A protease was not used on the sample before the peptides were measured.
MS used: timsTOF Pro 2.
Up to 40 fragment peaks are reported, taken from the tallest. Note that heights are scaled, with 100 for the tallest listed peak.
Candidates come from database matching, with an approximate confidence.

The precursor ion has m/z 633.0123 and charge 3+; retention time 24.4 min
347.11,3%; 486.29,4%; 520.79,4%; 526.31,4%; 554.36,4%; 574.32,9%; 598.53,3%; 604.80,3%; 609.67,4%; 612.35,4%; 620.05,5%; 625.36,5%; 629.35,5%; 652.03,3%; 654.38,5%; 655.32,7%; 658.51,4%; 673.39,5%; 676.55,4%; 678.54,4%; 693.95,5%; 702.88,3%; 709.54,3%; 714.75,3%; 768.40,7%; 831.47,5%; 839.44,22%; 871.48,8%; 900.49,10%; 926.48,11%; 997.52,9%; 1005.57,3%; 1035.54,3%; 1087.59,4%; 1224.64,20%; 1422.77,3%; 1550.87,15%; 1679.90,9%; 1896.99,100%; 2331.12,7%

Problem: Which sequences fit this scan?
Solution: AFQKVVAGVASALAHKYH
Match confidence: 99%

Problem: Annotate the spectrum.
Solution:
655.32	y5
768.40	y6
839.44	y7
926.48	y8
997.52	y9
1224.64	y12
1422.77	y14
1550.87	y15
574.32	b5
673.39	b6
486.29	b10++
871.48	b17++
702.88	y14-H2O++
831.47	y16-NH3++
520.79	b11-H2O++

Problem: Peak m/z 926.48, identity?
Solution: The peak at m/z 926.48 belongs to y8, i.e. the last 8 residues (SALAHKYH), charge 1+.